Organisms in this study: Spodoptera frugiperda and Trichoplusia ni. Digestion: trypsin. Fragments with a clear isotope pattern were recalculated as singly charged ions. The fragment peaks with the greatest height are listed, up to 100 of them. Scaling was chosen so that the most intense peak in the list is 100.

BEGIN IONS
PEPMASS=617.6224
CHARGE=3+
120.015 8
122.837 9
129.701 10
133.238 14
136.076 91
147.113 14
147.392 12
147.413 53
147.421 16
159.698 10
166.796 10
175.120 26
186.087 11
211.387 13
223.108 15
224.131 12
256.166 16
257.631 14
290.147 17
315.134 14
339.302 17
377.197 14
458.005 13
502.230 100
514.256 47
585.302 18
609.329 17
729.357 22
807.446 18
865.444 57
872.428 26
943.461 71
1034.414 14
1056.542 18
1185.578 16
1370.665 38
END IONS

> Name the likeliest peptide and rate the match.
ETYSGQELANMLHAMR (99%)

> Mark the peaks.
  136.076 imm. Y
  943.461 y8
  514.256 y4
  1370.665 y12
  872.428 y7
  175.120 y1
  729.357 y13²⁺
  1056.542 y9
  1185.578 y10
  377.197 y3
  257.631 y4²⁺
  186.087 GQ internal

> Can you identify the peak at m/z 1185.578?
The ion y10 gives the peak at m/z 1185.578; it corresponds to the last 10 residues (ELANMLHAMR), charge 1+.